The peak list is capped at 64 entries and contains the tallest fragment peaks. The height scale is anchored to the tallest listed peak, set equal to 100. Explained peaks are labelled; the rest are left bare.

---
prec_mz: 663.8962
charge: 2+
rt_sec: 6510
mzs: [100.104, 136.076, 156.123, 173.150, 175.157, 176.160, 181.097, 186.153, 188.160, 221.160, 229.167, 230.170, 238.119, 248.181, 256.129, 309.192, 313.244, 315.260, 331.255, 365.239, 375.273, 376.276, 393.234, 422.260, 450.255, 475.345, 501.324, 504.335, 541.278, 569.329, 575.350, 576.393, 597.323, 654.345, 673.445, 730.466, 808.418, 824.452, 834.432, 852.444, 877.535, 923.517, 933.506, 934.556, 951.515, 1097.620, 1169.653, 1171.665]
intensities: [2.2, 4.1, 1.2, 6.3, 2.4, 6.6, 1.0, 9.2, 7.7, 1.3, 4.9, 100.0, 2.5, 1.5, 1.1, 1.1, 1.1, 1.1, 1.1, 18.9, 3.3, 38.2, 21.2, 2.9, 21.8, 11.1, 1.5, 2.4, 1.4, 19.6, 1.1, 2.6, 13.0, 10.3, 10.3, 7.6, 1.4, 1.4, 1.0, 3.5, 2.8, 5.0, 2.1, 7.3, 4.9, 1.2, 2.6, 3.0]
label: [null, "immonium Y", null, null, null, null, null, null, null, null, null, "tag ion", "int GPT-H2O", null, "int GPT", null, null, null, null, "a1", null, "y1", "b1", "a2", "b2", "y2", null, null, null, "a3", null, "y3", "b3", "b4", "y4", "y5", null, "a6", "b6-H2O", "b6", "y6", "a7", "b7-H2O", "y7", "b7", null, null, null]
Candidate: [TMT6plex]-YGFGPTVK[TMT6plex]
P(correct): 99%
Modified residues: a TMT 6/10/11-plex tag on the N-terminus and a TMT 6/10/11-plex tag on K8 | Backbone bonds with an ion: 7 of 7 | Order not fixed by the main ion series: none

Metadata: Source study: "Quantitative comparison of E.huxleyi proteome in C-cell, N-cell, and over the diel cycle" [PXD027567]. The sample was prepared from Emiliania huxleyi. The digestion used trypsin. The fragmentation method was HCD, and the measurements were made on Q Exactive HF.